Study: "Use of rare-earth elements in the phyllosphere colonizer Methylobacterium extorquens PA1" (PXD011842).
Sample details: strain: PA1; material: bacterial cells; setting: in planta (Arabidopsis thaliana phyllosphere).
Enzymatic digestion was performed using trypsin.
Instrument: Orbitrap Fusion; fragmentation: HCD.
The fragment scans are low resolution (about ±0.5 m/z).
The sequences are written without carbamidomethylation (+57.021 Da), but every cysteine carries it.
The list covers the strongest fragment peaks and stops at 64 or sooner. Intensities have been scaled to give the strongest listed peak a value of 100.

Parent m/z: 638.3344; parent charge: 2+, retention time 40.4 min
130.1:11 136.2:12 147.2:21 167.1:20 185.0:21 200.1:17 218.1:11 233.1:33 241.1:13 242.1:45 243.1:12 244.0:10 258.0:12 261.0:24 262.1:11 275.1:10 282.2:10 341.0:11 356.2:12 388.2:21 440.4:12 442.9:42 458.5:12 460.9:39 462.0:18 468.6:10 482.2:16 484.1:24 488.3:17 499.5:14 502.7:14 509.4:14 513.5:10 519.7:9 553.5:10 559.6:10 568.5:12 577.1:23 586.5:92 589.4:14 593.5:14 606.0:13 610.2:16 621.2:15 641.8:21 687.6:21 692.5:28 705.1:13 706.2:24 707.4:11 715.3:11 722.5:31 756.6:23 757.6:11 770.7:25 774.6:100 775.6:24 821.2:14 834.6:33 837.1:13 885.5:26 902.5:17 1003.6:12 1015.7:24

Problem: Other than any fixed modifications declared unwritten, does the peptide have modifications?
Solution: No, none.

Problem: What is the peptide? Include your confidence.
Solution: EMLQSTPTLQK
Confidence in the match: secure, 99%

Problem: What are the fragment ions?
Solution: 147.2 = y1, 233.1 = a2, 442.9 = y8-H2O++, 568.5 = y5-H2O, 586.5 = y5, 589.4 = b5, 687.6 = y6, 774.6 = y7, 775.6 = y7 isotope, 902.5 = y8, 1015.7 = y9

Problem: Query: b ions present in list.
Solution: b5.